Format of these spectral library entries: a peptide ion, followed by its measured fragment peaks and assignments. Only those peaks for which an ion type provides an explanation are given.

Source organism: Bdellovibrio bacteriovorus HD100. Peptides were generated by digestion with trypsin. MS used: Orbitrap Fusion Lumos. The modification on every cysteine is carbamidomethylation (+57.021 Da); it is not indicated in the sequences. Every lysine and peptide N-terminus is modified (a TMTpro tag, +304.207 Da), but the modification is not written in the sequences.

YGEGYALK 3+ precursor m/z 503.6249
136.075	39	imm(Y)
282.705	5	y2(2+)
305.213	16	cleaved tag
451.319	100	y1
468.278	11	b1
525.301	11	b2
564.404	27	y2
635.437	13	y3
654.340	17	b3
711.362	63	b4
846.430	10	a5
874.421	17	b5
945.464	7	b6
Match confidence: near certain

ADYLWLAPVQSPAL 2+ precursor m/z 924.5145
141.102	15	internal AP-CO
159.091	12	imm(W)
169.097	25	internal AP
185.092	8	internal SP
256.129	12	internal SPA
300.191	69	y3
325.187	27	internal PVQ
376.252	9	b1
387.224	19	y4
412.218	26	internal PVQS
491.281	34	b2
654.344	34	b3
711.403	13	y7
739.432	14	a4
767.425	100	b4
953.502	64	b5
1066.581	41	b6
1137.623	41	b7
1138.625	51	b7 M+1
Match confidence: near certain